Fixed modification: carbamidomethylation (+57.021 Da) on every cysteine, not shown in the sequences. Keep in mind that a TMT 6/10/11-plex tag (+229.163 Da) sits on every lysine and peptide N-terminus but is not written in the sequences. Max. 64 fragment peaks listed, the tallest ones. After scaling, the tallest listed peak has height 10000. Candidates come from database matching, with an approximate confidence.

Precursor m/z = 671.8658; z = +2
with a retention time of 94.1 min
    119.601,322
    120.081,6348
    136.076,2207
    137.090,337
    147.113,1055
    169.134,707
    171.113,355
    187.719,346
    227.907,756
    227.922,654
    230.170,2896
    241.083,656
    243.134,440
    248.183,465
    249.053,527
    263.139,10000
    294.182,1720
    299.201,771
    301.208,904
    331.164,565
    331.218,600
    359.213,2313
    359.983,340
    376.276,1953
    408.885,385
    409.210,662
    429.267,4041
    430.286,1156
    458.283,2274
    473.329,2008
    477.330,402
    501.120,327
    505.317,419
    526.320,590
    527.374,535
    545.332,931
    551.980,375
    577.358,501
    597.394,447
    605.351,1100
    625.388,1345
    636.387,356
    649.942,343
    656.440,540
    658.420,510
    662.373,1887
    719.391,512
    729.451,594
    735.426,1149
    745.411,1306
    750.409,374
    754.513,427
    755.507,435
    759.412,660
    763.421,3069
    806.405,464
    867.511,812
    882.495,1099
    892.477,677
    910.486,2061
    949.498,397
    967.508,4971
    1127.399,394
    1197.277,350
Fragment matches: 263.139 -> y2 +PF | 359.213 -> b1 +E | 458.283 -> b2 +V | 605.351 -> b3 +F | 662.373 -> b4 +G | 763.421 -> b5 +T | 910.486 -> b6 +F | 967.508 -> b7 +G | 745.411 -> b5-H2O | 892.477 -> b6-H2O | 949.498 -> b7-H2O | 331.218 -> a1 | 430.286 -> a2 | 577.358 -> a3 | 735.426 -> a5 | 882.495 -> a6 | 171.113 -> GI internal | 120.081 -> immonium F | 230.170 -> tag ion
Rank 1: EVFGTFGIPF (0.99)
Mods: only the fixed ones; Molecular formula: C64[13C]4H96N11[15N]O16; Precursor mass error: -0.1 ppm; Matched intensity: 57%; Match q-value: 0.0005; Source protein: Ubiquitin carboxyl-terminal hydrolase 7 (USP7, Q93009); Protein's organism: Homo sapiens; Observed mass: 1341.717 Da; Specificity: one end was not made by the enzyme; Order not shown by the fragments: P9-F10

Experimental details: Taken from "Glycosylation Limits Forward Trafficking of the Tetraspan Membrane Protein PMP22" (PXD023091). In terms of species, the sample is from Homo sapiens. The sample: strain: HEK293; material: cell lysate; treatment: anti-myc co-immunoprecipitation (PMP22 bait); extract: anti-myc immunoprecipitate; method: TMT 6-plex, MudPIT LC-MS/MS. Peptides were produced with trypsin as the protease. Fragmentation: HCD.